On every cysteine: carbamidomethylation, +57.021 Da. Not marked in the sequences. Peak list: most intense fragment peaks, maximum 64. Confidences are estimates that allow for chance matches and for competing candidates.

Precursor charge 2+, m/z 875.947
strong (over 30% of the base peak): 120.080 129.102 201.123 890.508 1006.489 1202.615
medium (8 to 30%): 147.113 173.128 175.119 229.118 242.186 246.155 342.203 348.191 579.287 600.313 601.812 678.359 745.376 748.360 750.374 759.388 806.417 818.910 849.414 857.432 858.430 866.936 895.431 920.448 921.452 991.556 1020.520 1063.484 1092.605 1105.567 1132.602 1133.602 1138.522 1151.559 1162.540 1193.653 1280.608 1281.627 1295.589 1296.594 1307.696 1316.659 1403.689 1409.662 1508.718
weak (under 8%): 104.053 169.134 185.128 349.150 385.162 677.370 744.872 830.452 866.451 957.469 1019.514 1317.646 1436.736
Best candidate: SLFSNPVEAQVAFDAR (fairly confident)
Share of listed intensity explained: 36% | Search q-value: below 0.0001 | Residues whose order the peaks leave open: S1-L2, E8-A9, A12-D14
Peak identities: 1202.615 y11, 120.080 immonium F, 201.123 b2, 1006.489 y9, 246.155 y2, 579.287 y5, 601.812 y11++, 173.128 a2, 806.417 y7, 1403.689 y13, 1316.659 y12, 175.119 y1, 866.936 precursor-H2O++, 678.359 y6, 1105.567 y10, 348.191 b3, 349.150 int. FSN
Probable second peptide in the scan: LAMENTTTPTGLIFSR, 2+, precursor 876.46. Ions: 185.128 b2, 890.508 y8, 991.556 y9, 1092.605 y10, 1193.653 y11, 1307.696 y12, 1436.736 y13

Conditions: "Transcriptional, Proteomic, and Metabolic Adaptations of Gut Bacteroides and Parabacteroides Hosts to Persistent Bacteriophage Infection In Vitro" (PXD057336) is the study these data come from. Peptides were generated by digestion with trypsin. MS2 spectra: HCD, acquired on Orbitrap Exploris 480.